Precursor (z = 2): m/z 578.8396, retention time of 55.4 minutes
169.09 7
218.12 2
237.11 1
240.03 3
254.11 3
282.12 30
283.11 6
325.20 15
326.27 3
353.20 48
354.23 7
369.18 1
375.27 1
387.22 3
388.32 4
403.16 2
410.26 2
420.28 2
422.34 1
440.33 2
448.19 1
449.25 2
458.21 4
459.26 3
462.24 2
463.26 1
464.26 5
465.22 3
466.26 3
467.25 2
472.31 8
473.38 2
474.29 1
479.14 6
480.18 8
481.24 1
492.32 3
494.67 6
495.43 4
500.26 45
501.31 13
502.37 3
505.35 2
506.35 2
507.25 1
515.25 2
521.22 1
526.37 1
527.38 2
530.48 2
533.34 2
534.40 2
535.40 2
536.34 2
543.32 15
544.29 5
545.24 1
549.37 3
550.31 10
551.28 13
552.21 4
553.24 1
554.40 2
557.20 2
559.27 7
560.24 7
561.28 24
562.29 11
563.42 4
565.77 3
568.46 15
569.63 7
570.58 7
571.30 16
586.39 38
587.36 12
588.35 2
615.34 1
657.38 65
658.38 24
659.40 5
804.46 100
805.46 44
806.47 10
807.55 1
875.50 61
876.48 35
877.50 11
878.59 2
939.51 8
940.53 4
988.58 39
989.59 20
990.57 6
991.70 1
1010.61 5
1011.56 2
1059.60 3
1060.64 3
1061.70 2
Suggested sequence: PAIAFAPTGLAK
Confidence: confident, 99%
Competing matches: -
Mods: none
Chemical formula: C55H89N13O14
Theoretical neutral mass: 1155.6652 Da
Precursor error: -0.5 ppm
Share of listed intensity explained: 70%
Bonds covered: 9 of 11
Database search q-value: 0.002
Annotation: 169.09 (b2), 218.12 (y2), 254.11 (a3), 282.12 (b3), 325.20 (a4), 353.20 (b4), 354.23 (b4 isotope), 388.32 (y4), 500.26 (b5), 501.31 (b5 isotope), 543.32 (a6), 571.30 (b6), 586.39 (y6), 587.36 (y6 isotope), 657.38 (y7), 658.38 (y7 isotope), 804.46 (y8), 805.46 (y8 isotope), 875.50 (y9), 876.48 (y9 isotope), 939.51 (b10), 940.53 (b10 isotope), 988.58 (y10), 989.59 (y10 isotope), 1010.61 (b11), 1011.56 (b11 isotope), 1059.60 (y11)

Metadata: Species listed for the study: Streptococcus agalactiae FSL S3-026 and Streptococcus dysgalactiae subsp. equisimilis SK1249. The protein sample was treated with trypsin for digestion. Expect fragment mass errors of up to 0.5 m/z.